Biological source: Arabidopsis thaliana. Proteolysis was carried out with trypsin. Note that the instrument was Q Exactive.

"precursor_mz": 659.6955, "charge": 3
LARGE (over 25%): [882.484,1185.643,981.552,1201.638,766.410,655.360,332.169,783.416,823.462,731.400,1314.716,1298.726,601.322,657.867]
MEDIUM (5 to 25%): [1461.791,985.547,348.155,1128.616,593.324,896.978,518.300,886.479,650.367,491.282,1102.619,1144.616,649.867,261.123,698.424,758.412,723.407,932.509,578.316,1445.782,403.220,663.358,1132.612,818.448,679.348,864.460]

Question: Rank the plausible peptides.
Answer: LAM(diox)LAFLGFVVQHNVTGK
Estimated confidence: good

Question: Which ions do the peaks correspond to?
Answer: 518.300 = y5 | 655.360 = y6 | 783.416 = y7 | 882.484 = y8 | 981.552 = y9 | 491.282 = y9++ | 1128.616 = y10 | 1185.643 = y11 | 593.324 = y11++ | 1298.726 = y12 | 649.867 = y12++ | 1445.782 = y13 | 723.407 = y13++ | 896.978 = y16++ | 932.509 = y17++ | 348.155 = b3 | 679.348 = b6 | 864.460 = y8-H2O | 650.367 = y12++ M+1

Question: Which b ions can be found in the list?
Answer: b3 and b6.

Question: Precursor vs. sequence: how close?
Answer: +4.7 ppm, based on a calculated m/z of 659.6924.

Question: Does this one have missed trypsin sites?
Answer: Count: 0.

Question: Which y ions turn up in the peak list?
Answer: y5, y6, y7, y8, y9, y10, y11, y12, y13, y16 and y17.